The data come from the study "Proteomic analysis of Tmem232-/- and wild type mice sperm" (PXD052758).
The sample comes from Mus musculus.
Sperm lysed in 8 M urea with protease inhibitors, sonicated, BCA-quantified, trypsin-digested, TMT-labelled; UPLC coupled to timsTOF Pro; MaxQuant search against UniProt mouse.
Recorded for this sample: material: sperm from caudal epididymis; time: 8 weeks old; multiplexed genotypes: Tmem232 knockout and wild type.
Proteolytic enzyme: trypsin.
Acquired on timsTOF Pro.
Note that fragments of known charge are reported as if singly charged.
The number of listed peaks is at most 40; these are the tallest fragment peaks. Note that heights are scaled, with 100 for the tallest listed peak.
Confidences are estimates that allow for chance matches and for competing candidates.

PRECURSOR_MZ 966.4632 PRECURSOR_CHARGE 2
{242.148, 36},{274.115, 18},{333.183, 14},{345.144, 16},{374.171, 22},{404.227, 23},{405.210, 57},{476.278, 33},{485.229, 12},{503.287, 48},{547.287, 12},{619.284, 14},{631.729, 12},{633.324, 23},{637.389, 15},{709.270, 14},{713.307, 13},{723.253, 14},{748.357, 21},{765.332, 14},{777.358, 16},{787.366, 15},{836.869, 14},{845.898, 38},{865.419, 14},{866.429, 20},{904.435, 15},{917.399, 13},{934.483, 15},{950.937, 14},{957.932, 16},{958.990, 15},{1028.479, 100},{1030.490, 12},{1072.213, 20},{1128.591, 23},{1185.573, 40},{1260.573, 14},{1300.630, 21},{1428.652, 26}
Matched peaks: 333.183 y3, 404.227 y4, 503.287 y5, 865.419 y8, 1028.479 y9, 1428.652 y13, 845.898 y15^2, 242.148 b2, 405.210 b3, 633.324 b5, 748.357 b6, 904.435 b8, 836.869 y15-18^2, 787.366 b7-18, 957.932 precursor-17^2
ID: LQYVEDGVYSM(+15.99)QVASAR
How sure: 0.99
PTMs: oxidation on M11
Elemental formula: C83H130N22O29S
Error: +1.2 ppm
Backbone bonds with an ion: 10 of 16
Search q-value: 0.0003
Protein: Cytoskeleton-associated protein 4 (Ckap4, Q8BMK4)
Neutral mass: 1930.912 Da
Order not shown by the fragments: L1-Q2, G7-V8, S10-Q12, S15-R17